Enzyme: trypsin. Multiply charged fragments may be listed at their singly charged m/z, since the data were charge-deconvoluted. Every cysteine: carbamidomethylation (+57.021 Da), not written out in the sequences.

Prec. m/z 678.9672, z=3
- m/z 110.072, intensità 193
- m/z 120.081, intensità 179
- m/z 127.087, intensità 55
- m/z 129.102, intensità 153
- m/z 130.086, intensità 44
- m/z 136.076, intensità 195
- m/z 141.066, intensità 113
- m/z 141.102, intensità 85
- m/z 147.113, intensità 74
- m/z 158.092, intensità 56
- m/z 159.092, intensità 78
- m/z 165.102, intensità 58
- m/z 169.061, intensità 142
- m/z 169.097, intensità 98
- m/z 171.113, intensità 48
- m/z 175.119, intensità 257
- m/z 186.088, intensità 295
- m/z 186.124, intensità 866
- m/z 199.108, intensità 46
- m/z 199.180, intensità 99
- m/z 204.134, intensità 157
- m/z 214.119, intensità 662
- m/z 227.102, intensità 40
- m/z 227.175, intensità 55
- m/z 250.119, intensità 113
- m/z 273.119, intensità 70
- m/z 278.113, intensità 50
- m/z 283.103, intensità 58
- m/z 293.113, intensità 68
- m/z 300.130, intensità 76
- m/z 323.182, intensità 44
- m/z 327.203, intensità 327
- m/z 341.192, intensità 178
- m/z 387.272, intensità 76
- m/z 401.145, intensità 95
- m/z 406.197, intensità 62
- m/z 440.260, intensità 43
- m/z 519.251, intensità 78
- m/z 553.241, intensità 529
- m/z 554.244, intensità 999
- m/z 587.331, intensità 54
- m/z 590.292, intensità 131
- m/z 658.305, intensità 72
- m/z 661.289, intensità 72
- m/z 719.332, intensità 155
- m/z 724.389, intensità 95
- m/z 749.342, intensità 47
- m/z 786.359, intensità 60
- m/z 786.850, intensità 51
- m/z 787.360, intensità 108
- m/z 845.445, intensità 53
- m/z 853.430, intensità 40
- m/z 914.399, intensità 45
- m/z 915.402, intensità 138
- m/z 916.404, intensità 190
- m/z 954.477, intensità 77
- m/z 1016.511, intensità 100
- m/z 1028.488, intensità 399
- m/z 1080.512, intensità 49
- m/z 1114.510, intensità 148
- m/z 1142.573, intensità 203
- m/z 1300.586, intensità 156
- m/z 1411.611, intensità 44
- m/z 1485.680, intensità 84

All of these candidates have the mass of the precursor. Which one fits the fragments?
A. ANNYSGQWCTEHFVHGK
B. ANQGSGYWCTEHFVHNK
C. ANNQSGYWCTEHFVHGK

Answer: A, ANNYSGQWCTEHFVHGK. b and y ions matched to peaks: 14 for A, 2 for B and 12 for C.

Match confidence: 99%
Interpreted peaks:
imm(H) 110.072
imm(F) 120.081
y1-H2O 129.102
y1-NH3 130.086
imm(Y) 136.076
y1 147.113
a2 158.092
imm(W) 159.092
b2-NH3 169.061
b2 186.088
y2-H2O 186.124
y2 204.134
int SGQ 273.119
b3-NH3 283.103
b3 300.130
y3-H2O 323.182
y3 341.192
y4 440.260
y5 587.331
y6 724.389
y13++ 786.850
y7 853.430
y15-H2O++ 916.404
y8 954.477
y9 1114.510
y10 1300.586
y11-NH3 1411.611
y12 1485.680